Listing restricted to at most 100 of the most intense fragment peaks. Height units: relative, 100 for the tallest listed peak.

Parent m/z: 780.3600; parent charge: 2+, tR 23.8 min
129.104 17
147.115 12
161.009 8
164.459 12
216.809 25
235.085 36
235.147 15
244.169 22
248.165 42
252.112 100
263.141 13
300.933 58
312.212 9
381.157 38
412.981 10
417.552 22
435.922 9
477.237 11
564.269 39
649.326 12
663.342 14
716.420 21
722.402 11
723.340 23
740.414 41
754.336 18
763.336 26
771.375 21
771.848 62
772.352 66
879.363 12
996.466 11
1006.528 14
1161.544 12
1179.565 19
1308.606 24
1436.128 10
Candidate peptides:
1. NHENTDSVVSNDTK (prob. 0.99)
Modified residues: none
Matched intensity: 58%
Order not fixed by the main ion series: N4-V8, N11-D12
Ion assignments: {"b2": 252.112, "p-NH3^2+ iso1": 772.352, "p-NH3^2+": 771.848, "y2": 248.165, "y5": 564.269, "b3": 381.157, "b2-NH3": 235.085, "y12": 1308.606, "y13^2+": 723.340, "y11": 1179.565, "y1-H2O": 129.104, "y6": 663.342, "y1": 147.115, "b8-H2O": 879.363, "y11-H2O": 1161.544, "y4": 477.237}

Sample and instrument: Recorded for this sample: material: bacterial cells; medium: meat simulation medium; time: exponential growth phase. Proteolysis: trypsin. Note that the data were acquired on Q Exactive HF-X with HCD fragmentation.